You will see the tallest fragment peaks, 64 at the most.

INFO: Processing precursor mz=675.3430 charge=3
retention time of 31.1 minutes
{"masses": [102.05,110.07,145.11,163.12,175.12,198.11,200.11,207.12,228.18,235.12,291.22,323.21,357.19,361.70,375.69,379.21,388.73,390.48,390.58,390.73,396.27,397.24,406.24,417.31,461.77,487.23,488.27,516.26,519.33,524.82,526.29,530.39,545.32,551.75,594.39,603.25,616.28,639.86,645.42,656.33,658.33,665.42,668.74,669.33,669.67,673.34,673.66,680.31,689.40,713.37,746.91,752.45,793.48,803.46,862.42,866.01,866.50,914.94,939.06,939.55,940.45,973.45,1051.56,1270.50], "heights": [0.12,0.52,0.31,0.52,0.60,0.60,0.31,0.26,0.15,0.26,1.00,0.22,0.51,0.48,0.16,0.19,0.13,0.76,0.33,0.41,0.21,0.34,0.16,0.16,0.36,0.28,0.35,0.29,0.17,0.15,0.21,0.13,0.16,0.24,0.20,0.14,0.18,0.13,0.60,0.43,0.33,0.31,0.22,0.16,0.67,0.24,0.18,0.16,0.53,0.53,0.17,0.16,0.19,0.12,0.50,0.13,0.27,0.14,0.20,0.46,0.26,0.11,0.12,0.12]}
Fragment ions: {"175.12": "y(1)", "594.39": "y(3)", "665.42": "y(4)", "793.48": "y(5)", "397.24": "y(5)++", "461.77": "y(6)++", "1051.56": "y(7)", "526.29": "y(7)++", "656.33": "y(9)++", "862.42": "y(13)++", "713.37": "b(5)", "357.19": "b(5)++", "973.45": "b(7)", "487.23": "b(7)++", "551.75": "b(8)++", "616.28": "b(9)++", "680.31": "b(10)++", "388.73": "y(5)-NH3++", "669.67": "precursor-NH3+++", "102.05": "imm(E)", "145.11": "intact tag"}
Suggested sequence: [+144.1021]-RPAEDMEEEQAFK[+144.1021]R
Certainty: 99%
Formula: C80[13C]6H138N24[15N]2O28S
Monoisotopic mass: 2023.0037 Da
Explained intensity: 34%
Bond coverage: 8 of 13
Organism: Homo sapiens
Stretches of unproven order: P2-D5, M6-E7, F12-K13

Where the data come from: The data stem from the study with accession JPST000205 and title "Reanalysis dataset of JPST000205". Species sampled: Homo sapiens. Quantitative proteomics comparing a metastatic clone of the colorectal cancer cell line HCT116 with its non-metastatic parent clone. Samples were iTRAQ 4-plex labelled (metastatic: 116/117. Recorded for this sample: strain: HCT116; material: cells; health: colorectal cancer; itraq mix: metastatic clone (116, 117) vs non-metastatic parent clone (114, 115). Enzyme: trypsin. Acquired on LTQ Orbitrap Velos.